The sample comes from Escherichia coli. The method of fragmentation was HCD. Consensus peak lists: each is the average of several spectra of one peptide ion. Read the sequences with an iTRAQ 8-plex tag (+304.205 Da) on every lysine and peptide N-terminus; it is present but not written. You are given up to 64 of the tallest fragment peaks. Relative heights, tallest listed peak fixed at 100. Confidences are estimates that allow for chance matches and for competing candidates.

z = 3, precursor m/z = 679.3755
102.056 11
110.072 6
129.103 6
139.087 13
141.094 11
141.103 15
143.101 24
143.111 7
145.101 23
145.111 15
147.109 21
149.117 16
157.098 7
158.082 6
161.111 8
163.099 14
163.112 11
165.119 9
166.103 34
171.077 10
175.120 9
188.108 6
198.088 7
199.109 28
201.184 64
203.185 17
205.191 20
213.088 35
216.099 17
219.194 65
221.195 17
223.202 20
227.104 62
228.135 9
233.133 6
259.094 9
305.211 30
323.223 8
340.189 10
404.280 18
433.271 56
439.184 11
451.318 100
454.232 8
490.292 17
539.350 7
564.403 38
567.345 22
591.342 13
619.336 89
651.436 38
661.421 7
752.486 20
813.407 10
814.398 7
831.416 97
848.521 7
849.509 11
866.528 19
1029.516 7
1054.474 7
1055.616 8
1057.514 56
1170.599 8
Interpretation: QGEPDPELNTSLK
Est. probability: 0.99
Modified residues: only the fixed ones | Formula: C74[13C]14H146N22[15N]2O30 | Calculated monoisotopic mass: 2035.1047 Da | Bond coverage: 10 of 12 | Protein: Probable transcriptional regulatory protein YeeN (yeeN, P0A8A2) | Protein positions: 36-48
Assignments: 102.056 is imm. E, 198.088 is int NT-H2O, 199.109 is int EP-CO, 213.088 is int PD, 216.099 is int NT, 227.104 is int EP, 228.135 is int LN, 305.211 is intact tag, 340.189 is int PEL, 433.271 is b(1), 439.184 is int EPDP, 451.318 is y(1), 454.232 is int PELN, 490.292 is b(2), 564.403 is y(2), 591.342 is a(3), 619.336 is b(3), 651.436 is y(3), 752.486 is y(4), 813.407 is b(5)-H2O, 814.398 is b(5)-NH3, 831.416 is b(5), 848.521 is y(5)-H2O, 849.509 is y(5)-NH3, 866.528 is y(5), 1029.516 is a(7), 1057.514 is b(7), 1170.599 is b(8)